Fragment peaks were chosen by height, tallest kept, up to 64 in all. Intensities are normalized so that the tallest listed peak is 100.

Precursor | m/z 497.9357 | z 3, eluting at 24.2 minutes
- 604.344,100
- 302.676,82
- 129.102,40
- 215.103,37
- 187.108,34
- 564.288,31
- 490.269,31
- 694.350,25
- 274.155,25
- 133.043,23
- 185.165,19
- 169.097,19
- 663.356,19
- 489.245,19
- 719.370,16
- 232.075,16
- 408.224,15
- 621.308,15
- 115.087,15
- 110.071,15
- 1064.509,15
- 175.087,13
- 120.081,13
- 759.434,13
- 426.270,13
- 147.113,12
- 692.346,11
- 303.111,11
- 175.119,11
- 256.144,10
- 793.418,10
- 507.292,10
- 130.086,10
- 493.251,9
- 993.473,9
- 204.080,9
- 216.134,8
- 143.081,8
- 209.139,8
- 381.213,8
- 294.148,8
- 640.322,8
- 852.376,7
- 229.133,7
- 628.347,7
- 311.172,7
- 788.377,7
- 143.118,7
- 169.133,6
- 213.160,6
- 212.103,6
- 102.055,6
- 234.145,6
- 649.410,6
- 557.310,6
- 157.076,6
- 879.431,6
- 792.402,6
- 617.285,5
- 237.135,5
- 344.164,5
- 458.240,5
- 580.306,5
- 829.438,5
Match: VLSKANSEVAQW[+3.9949]R
Assignment confidence: 40%
Peak labels: 102.06 (immonium E), 175.12 (y1+), 185.17 (a2+), 213.16 (b2+), 493.25 (y3+), 564.29 (y4+), 640.32 (y11++), 663.36 (y5+), 792.40 (y6+), 829.44 (b8+), 879.43 (y7+), 993.47 (y8+), 1064.51 (y9+)

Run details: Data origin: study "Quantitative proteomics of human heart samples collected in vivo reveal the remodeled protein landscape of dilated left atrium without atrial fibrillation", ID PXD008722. Sample from Homo sapiens. Recorded for this sample: material: right atrium biopsy; clinical group: mitral valve regurgitation; fraction: 1. Proteins were cut into peptides with trypsin. Acquisition details: instrument Q Exactive, fragmentation HCD.